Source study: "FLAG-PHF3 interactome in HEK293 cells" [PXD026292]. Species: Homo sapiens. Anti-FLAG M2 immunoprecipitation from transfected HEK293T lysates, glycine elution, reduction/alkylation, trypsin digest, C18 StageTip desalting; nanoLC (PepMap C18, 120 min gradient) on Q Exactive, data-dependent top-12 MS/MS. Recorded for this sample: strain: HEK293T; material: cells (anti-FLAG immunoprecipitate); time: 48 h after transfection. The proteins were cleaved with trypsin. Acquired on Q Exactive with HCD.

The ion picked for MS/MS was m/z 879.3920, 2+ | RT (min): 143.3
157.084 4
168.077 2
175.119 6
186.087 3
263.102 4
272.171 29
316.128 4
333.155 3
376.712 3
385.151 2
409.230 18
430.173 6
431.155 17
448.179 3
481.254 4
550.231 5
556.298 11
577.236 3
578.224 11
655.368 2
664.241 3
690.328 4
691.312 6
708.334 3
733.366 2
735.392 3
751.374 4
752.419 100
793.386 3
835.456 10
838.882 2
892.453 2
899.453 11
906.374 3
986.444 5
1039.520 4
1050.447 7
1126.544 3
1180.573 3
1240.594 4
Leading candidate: QGFDFLC[+47.9847]M[+15.9949]PVFHPR - 90%
Formula: C79H112N20O22S2
Precursor error: -0.4 ppm
Matched intensity: 86%
Backbone bonds with an ion: 11 of 13
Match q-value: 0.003
Order not fixed by the main ion series: Q1-G2, F5-L6
Fragment annotation:
175.119,y1
272.171,y2
409.230,y3
556.298,y4
655.368,y5
752.419,y6
899.453,y7
1050.447,y8
186.087,b2
333.155,b3
448.179,b4
708.334,b6
735.392,y6-NH3
835.456,y7-CH4SO
986.444,y8-CH4SO
168.077,b2-H2O
316.128,b3-NH3
430.173,b4-H2O
431.155,b4-NH3
577.236,b5-H2O
578.224,b5-NH3
690.328,b6-H2O
691.312,b6-NH3
263.102,FD internal
481.254,PVFH internal